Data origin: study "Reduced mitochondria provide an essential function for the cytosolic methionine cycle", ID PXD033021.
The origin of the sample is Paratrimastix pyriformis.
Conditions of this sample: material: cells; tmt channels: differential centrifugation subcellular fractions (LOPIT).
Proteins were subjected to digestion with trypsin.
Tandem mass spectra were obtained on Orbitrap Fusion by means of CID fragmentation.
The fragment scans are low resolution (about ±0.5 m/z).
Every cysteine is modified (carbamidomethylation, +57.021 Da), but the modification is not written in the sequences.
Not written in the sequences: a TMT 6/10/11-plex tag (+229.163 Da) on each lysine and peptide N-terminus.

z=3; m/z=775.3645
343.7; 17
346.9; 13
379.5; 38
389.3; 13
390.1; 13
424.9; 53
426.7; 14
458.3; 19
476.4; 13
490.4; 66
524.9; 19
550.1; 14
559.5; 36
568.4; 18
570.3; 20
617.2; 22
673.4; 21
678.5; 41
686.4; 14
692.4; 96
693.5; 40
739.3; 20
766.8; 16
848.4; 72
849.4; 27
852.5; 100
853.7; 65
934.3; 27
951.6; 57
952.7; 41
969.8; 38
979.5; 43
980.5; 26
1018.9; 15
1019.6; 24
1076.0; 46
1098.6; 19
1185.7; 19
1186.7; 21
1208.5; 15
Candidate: CVQCAMCSFVCPHAVIR, probability 99%
Molecular formula: C94[13C]4H159N28[15N]O26S5
Precursor mass error: -0.1 ppm
Explained intensity: 83%
Cleavages seen: 13 of 16
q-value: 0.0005
Peak labels: 346.9 -> y6++, 389.3 -> b4++, 424.9 -> b5++, 426.7 -> y7++, 458.3 -> y4, 476.4 -> y8++, 490.4 -> b6++, 550.1 -> y9++, 570.3 -> y14+++ or b7++, 617.2 -> b3, 673.4 -> y11++, 678.5 -> b9-H2O++, 692.4 -> y6, 693.5 -> y6 iso1, 739.3 -> y12++, 848.4 -> b5, 849.4 -> b5 iso1, 852.5 -> y7, 853.7 -> y7 iso1, 934.3 -> b13++, 951.6 -> y8, 952.7 -> y8 iso1, 969.8 -> b14++, 979.5 -> b6, 980.5 -> b6 iso1, 1018.9 -> b15++, 1076.0 -> b16++, 1098.6 -> y9, 1185.7 -> y10, 1208.5 -> b8-H2O